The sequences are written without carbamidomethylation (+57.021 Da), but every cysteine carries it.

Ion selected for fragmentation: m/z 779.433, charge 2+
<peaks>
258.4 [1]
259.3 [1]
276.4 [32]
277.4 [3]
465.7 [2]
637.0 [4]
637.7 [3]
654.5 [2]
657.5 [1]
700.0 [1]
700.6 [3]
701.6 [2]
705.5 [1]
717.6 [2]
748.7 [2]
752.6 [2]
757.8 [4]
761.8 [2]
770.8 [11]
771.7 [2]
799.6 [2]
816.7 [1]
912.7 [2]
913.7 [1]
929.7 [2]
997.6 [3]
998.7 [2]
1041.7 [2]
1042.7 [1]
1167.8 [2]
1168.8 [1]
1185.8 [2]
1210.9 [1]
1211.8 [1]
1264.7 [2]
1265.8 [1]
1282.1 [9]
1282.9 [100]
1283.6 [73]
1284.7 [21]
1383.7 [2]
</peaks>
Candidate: VGETIEIVGIRDTR (secure, 99%)
Formula: C66H116N20O23
Theoretical neutral mass: 1556.8522 Da
Intensity explained: 51%
Cleavages seen: 4 of 13
Protein: Elongation factor Tu (tuf, B1XI63)
Order not shown by the fragments: V1-E3, T4-E6, I7-R11, T13-R14
Fragment matches:
<peaks>
258.4 [1] <?>
259.3 [1] <?>
276.4 [32] <y2>
277.4 [3] <?>
465.7 [2] <?>
637.0 [4] <y11^2>
637.7 [3] <?>
654.5 [2] <?>
657.5 [1] <?>
700.0 [1] <?>
700.6 [3] <y6-NH3>
701.6 [2] <?>
705.5 [1] <?>
717.6 [2] <?>
748.7 [2] <?>
752.6 [2] <?>
757.8 [4] <?>
761.8 [2] <?>
770.8 [11] <prec-H2O^2>
771.7 [2] <?>
799.6 [2] <y7-NH3>
816.7 [1] <?>
912.7 [2] <?>
913.7 [1] <?>
929.7 [2] <y8>
997.6 [3] <?>
998.7 [2] <?>
1041.7 [2] <y9-NH3>
1042.7 [1] <y9-NH3 M+1>
1167.8 [2] <b11>
1168.8 [1] <b11 M+1>
1185.8 [2] <?>
1210.9 [1] <?>
1211.8 [1] <?>
1264.7 [2] <?>
1265.8 [1] <?>
1282.1 [9] <?>
1282.9 [100] <b12>
1283.6 [73] <?>
1284.7 [21] <?>
1383.7 [2] <?>
</peaks>

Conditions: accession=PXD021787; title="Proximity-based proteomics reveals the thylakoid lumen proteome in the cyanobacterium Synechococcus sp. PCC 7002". Organisms in this study: Synechococcus sp. and Picosynechococcus sp. PCC 7002. Recorded for this sample: strain: PCC 7002; material: cells; medium: A+ medium, 37 °C, continuous light; treatment: biotin-phenol 2.5 mM 30 min then H2O2 10 mM 1 min (APEX2 labelling); extract: streptavidin enrichment of biotinylated proteins, on-bead trypsin digest. The proteins were cleaved with trypsin. The data come from Q Exactive HF-X. Fragment masses are of low resolution, good to about 0.5 m/z.